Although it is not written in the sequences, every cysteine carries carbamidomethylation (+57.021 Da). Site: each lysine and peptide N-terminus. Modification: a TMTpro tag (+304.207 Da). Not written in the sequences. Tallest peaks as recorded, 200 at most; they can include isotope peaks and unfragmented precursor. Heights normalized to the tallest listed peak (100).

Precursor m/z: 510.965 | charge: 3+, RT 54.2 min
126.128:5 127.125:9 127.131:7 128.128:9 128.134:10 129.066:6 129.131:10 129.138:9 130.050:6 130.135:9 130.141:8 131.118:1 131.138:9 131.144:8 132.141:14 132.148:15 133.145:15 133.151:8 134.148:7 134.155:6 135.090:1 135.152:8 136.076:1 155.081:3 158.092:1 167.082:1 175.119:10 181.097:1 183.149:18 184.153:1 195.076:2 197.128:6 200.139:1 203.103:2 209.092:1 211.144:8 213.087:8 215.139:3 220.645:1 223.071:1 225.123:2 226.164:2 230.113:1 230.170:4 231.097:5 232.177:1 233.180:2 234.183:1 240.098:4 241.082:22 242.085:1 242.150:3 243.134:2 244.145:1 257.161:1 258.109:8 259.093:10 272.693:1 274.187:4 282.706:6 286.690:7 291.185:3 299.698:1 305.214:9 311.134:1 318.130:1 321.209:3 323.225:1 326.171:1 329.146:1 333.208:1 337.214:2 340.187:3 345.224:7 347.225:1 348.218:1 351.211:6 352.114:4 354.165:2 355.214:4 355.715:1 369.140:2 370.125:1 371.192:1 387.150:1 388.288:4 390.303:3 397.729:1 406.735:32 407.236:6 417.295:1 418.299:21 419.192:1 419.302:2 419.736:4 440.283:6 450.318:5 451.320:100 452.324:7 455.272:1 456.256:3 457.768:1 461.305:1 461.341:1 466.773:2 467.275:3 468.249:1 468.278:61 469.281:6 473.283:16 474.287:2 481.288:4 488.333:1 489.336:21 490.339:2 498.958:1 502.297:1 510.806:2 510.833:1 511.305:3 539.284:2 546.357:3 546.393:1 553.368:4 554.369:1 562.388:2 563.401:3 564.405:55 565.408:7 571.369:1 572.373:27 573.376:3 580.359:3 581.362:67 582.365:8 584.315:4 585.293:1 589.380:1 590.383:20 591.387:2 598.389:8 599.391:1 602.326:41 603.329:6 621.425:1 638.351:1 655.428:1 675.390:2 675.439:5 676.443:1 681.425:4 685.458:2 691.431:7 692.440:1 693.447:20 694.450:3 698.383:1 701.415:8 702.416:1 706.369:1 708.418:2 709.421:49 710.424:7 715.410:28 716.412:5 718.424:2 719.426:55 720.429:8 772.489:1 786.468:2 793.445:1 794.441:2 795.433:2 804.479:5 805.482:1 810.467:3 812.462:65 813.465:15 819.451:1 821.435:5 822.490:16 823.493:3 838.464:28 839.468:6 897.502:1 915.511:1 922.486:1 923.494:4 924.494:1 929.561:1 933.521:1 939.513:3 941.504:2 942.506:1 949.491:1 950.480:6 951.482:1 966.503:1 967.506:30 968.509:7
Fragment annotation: 175.119 -> y1 +R, 274.187 -> y2 +V, 345.224 -> y3 +A, 473.283 -> y4 +Q, 602.326 -> y5 +E, 715.410 -> y6 +L, 812.462 -> y7 +P, 406.735 -> y7 2+, 941.504 -> y8 +E, 418.299 -> b1 +L, 489.336 -> b2 +A, 590.383 -> b3 +T, 719.426 -> b4 +E, 929.561 -> b6 +PL, 158.092 -> y1-NH3, 257.161 -> y2-NH3, 455.272 -> y4-H2O, 456.256 -> y4-NH3, 584.315 -> y5-H2O, 585.293 -> y5-NH3, 698.383 -> y6-NH3, 795.433 -> y7-NH3, 397.729 -> y7-H2O 2+, 923.494 -> y8-H2O, 572.373 -> b3-H2O, 701.415 -> b4-H2O, 390.303 -> a1, 461.341 -> a2, 562.388 -> a3, 691.431 -> a4, 311.134 -> internal EQA-H2O, 329.146 -> internal EQA, 340.187 -> internal EPL, 371.192 -> internal LEQ, 468.249 -> internal PLEQ, 539.284 -> internal PLEQA, 638.351 -> internal PLEQAV, 305.214 -> whole tag, 126.128 -> reporter, 127.125 -> reporter, 127.131 -> reporter, 128.128 -> reporter, 128.134 -> reporter, 129.131 -> reporter, 129.138 -> reporter, 130.135 -> reporter, 130.141 -> reporter, 131.138 -> reporter, 131.144 -> reporter, 132.141 -> reporter, 132.148 -> reporter, 133.145 -> reporter, 133.151 -> reporter, 134.148 -> reporter, 134.155 -> reporter, 135.152 -> reporter, 407.236 -> y7 2+ isotope, 419.302 -> b1 isotope, 474.287 -> y4 isotope, 490.339 -> b2 isotope, 573.376 -> b3-H2O isotope, 591.387 -> b3 isotope, 603.329 -> y5 isotope, 692.440 -> a4 isotope, 702.416 -> b4-H2O isotope, 716.412 -> y6 isotope, 720.429 -> b4 isotope, 813.465 -> y7 isotope, 924.494 -> y8-H2O isotope, 942.506 -> y8 isotope
Peptide call: LATEPLEQAVR, probability 99%
Theoretical neutral mass: 1529.8738 Da | Share of listed intensity explained: 44% | Source protein: Cysteine--tRNA ligase, cytoplasmic (Cars1, Q9ER72) | Protein positions: 244-254 | Neutral mass: 1529.873 Da | Order taken from the database: none

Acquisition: Sample organism: Mus musculus. Proximity biotinylation with an Arl13b-TurboID knock-in mouse was used to map the proteome of primary cilia in brain and compare it with kidney cilia. Streptavidin-enriched biotinylated proteins from TurboID and control tissues were quantified by multiplexed TMTpro proteomics after high-pH fractionation. Conditions of this sample: extract: streptavidin-enriched biotinylated proteins; fraction: fraction 4. The proteins were cleaved with trypsin. Fragmentation was done with HCD.